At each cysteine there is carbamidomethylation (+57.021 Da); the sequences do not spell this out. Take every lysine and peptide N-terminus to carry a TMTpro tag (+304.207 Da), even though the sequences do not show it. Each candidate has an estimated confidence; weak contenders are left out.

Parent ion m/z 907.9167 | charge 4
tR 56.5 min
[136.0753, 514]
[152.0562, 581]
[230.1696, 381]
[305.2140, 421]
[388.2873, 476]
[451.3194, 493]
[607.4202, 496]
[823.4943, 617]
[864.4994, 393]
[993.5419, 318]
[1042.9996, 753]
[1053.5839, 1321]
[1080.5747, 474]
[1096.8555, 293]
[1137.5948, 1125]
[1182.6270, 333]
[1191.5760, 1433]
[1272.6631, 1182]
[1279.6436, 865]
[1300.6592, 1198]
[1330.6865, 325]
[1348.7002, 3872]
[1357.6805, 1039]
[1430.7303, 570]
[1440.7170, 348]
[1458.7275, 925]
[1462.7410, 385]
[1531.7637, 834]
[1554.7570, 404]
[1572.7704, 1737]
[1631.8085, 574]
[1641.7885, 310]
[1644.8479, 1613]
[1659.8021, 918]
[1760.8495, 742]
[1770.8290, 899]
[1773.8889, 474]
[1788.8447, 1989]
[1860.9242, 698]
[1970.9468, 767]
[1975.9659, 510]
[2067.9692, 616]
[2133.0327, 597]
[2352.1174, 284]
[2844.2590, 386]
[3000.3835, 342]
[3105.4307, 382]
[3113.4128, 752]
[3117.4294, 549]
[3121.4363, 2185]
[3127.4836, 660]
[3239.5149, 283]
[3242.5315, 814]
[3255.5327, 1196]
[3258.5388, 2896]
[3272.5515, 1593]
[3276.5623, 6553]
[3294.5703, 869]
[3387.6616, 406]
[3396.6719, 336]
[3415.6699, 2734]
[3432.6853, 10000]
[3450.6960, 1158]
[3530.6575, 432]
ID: RGPNYTSGYGTNSELS[Phospho]NPS[Phospho]ETESERK, probability 98%
Modifications: phosphorylation on S16 and phosphorylation on S19
Matched intensity: 36%
Backbone bonds with an ion: 14 of 25
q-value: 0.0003
From protein: RNA-binding protein FXR1 (Fxr1, Q61584)
Precursor neutral mass: 3627.638 Da
Residues whose order the peaks leave open: R1-T6, L15-S19, T21-E22, S23-E24
Annotation:
136.0753  imm(Y)
305.2140  cleaved tag
451.3194  y1
607.4202  y2
823.4943  y4
993.5419  b6
1042.9996  b17-H3PO4++
1053.5839  y6
1080.5747  b7
1137.5948  b8
1182.6270  y7
1272.6631  a9
1300.6592  b9
1348.7002  y9-H3PO4
1357.6805  b10
1430.7303  a11
1440.7170  b11-H2O
1458.7275  b11
1462.7410  y10-H3PO4
1554.7570  b12-H2O
1572.7704  b12
1631.8085  a13
1641.7885  b13-H2O
1659.8021  b13
1760.8495  a14
1770.8290  b14-H2O
1788.8447  b14
1970.9468  b16-H3PO4

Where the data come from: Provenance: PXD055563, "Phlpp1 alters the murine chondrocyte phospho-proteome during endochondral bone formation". The origin of the sample is Mus musculus. Conditions of this sample: material: chondrocytes; extract: phosphopeptide enriched (Fe-NTA); fraction: 02. Protease for the digest: trypsin. Instrument | Orbitrap Fusion Lumos.